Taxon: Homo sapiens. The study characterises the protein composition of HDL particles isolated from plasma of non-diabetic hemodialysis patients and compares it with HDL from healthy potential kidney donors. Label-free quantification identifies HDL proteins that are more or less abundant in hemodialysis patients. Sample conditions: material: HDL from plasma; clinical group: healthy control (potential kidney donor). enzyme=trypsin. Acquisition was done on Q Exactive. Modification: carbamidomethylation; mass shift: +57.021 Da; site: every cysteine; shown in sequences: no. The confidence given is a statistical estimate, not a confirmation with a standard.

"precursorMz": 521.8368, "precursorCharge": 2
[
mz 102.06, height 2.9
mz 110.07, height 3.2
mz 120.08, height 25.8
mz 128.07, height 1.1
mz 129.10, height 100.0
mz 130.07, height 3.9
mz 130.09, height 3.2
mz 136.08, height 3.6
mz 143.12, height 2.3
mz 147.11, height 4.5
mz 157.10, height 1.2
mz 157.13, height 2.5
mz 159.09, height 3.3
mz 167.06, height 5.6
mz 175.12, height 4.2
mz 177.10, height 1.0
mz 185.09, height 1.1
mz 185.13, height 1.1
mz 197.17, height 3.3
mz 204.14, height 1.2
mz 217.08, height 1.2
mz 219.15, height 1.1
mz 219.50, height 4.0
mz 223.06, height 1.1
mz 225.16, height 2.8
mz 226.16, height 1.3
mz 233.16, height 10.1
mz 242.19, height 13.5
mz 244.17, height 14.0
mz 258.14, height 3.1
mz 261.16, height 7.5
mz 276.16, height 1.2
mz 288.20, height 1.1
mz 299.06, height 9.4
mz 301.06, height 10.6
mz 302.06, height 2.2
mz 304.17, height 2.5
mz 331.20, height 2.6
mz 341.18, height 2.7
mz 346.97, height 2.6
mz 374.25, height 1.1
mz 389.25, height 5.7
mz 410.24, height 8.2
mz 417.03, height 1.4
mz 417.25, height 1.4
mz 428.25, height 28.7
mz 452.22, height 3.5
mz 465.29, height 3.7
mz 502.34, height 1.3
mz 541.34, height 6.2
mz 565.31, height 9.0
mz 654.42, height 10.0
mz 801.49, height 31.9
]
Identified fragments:
  120.08 imm. F
  129.10 y1-H2O
  130.09 y1-NH3
  147.11 y1
  157.10 int(PS-CO)
  185.09 int(PS)
  225.16 b2-NH3
  226.16 y2-H2O
  233.16 int(FI-CO)
  242.19 b2
  244.17 y2
  261.16 int(FI)
  331.20 y3
  374.25 int(FII)
  389.25 b3
  410.24 y4-H2O
  428.25 y4
  465.29 y8(2+)
  502.34 b4
  541.34 y5
  654.42 y6
  801.49 y7
Top candidate: LKFIIPSPK
Reliability: 99%
Chemical formula: C52H87N11O11 | Theoretical neutral mass: 1041.6587 Da | Share of listed intensity explained: 74% | Cleavages seen: 8 of 8 | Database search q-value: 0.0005 | Organism: Homo sapiens | Order taken from the database: none